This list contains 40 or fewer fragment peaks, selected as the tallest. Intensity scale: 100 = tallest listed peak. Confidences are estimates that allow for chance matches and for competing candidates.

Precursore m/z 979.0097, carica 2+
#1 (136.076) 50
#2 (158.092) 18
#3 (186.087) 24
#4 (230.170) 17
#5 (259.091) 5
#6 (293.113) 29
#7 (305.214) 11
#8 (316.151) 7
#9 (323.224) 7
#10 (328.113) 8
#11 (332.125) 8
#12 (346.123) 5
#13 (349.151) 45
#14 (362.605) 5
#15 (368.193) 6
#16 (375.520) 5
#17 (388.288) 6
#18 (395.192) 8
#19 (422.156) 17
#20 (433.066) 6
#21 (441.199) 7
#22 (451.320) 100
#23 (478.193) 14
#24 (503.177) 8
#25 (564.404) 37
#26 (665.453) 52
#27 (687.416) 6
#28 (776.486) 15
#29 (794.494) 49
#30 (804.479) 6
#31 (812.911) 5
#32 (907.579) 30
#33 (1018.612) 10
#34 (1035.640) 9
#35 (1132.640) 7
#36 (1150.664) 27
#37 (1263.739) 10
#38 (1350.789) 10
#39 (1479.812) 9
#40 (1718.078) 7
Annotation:
y1: 451.320
y2: 564.404
y3: 665.453
y4: 794.494
y5: 907.579
y6: 1035.640
y7: 1150.664
y8: 1263.739
y9: 1350.789
y10: 1479.812
b2: 186.087
b3: 349.151
b4: 478.193
y4-H2O: 776.486
y6-NH3: 1018.612
b3-NH3: 332.125
a2: 158.092
int(EE): 259.091
int(YE): 293.113
int(SLD): 316.151
int(EES-H2O): 328.113
int(EES): 346.123
int(YEE): 422.156
immonium Y: 136.076
whole tag: 305.214
Likeliest peptide: NAYEESLDQLETLK[TMTpro]
Chance of being right: 99%
Mods: a TMTpro tag on K14; Elemental formula: C79[13C]7H138N18[15N]2O31; Share of listed intensity explained: 85%; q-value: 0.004; Residues the ladder does not order: N1-A2

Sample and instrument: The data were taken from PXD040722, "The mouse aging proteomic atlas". Source organism: Mus musculus. Digestion protease: trypsin. Instrument = Orbitrap Fusion Lumos.